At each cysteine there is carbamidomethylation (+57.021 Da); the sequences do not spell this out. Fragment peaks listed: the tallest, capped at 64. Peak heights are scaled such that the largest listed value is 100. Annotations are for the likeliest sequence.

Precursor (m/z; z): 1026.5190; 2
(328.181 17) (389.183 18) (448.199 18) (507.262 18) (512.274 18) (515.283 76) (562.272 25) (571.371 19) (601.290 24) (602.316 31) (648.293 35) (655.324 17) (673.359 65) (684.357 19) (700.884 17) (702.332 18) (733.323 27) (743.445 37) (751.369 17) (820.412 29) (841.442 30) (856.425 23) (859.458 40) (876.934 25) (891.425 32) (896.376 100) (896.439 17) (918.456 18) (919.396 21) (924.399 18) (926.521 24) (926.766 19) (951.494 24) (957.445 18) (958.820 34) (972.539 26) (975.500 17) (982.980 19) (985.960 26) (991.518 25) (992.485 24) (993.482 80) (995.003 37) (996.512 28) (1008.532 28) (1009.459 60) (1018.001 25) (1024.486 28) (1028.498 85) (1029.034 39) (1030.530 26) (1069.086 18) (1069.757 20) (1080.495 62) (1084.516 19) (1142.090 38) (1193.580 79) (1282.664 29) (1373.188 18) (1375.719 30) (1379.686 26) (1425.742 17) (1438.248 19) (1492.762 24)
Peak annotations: [(648.293, "y6"), (673.359, "b6"), (841.442, "b8-H2O"), (859.458, "b8"), (896.376, "y8"), (972.539, "b9"), (1009.459, "y9"), (1018.001, "precursor-NH3(2+)"), (1080.495, "y10"), (1193.580, "y11"), (1379.686, "y13"), (1492.762, "y14")]
Hits:
1. M[+15.9949]LADILSVLALTM[+15.9949]SAEGER (0.90)
Modified residues: oxidation on M1 and oxidation on M13
Chemical formula: C86H150N22O31S2
Calculated monoisotopic mass: 2051.0279 Da
Precursor mass error: -2.2 ppm
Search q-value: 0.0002
Order not shown by the fragments: M1-I5, S7-V8, T12-M13, S14-R19

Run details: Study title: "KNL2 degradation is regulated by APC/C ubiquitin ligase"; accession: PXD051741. Sample organism: Arabidopsis thaliana. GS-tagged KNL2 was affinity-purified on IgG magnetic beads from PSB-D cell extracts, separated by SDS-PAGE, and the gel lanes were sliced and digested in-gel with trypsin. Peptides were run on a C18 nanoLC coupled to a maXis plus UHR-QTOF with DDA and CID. Conditions of this sample: extract: IgG bead affinity purification, in-gel tryptic digest. The digestion used trypsin. The measurements were made on maXis.